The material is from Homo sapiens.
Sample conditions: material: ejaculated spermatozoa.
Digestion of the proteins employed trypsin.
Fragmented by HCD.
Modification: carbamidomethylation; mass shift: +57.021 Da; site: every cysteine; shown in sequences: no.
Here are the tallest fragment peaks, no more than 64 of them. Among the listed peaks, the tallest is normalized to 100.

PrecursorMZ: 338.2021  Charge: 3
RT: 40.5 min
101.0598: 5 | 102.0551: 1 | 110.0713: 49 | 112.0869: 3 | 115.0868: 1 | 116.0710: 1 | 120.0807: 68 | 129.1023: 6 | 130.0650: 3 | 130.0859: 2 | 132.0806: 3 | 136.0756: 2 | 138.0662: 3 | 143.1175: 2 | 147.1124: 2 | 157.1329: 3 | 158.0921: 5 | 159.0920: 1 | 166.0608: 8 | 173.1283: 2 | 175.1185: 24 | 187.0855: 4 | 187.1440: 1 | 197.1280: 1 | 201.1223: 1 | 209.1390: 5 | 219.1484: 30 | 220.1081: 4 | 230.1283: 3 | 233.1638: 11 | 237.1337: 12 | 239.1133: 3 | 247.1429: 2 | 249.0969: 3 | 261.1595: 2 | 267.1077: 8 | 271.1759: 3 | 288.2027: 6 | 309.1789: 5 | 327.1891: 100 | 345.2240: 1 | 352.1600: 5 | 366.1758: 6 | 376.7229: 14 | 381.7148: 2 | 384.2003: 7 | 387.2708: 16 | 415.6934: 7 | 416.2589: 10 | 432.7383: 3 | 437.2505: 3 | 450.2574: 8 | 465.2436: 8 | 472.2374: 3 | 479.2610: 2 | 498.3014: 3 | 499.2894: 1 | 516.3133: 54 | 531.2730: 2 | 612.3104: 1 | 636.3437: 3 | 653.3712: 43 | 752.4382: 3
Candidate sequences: {"LFVHEVLR": 0.99}
Monoisotopic mass: 1011.5866 Da | Precursor mass error: -2.0 ppm | Neutral mass: 1011.584 Da
Ion assignments:
- 102.0551: E immonium
- 110.0713: H immonium
- 112.0869: R-NH3 immonium
- 120.0807: F immonium
- 158.0921: y1-NH3
- 175.1185: y1
- 209.1390: int(VH-CO)
- 219.1484: int(FV-CO)
- 233.1638: a2
- 237.1337: int(VH)
- 239.1133: int(HE-CO)
- 247.1429: int(FV)
- 249.0969: int(HE-H2O)
- 261.1595: b2
- 267.1077: int(HE)
- 271.1759: y2-NH3
- 288.2027: y2
- 327.1891: y5 2+
- 366.1758: int(VHE)
- 376.7229: y6 2+
- 384.2003: int(FVH)
- 387.2708: y3
- 450.2574: y7 2+
- 465.2436: int(VHEV)
- 479.2610: int(HEVL)
- 498.3014: y4-H2O
- 499.2894: y4-NH3
- 516.3133: y4
- 636.3437: y5-NH3
- 653.3712: y5
- 752.4382: y6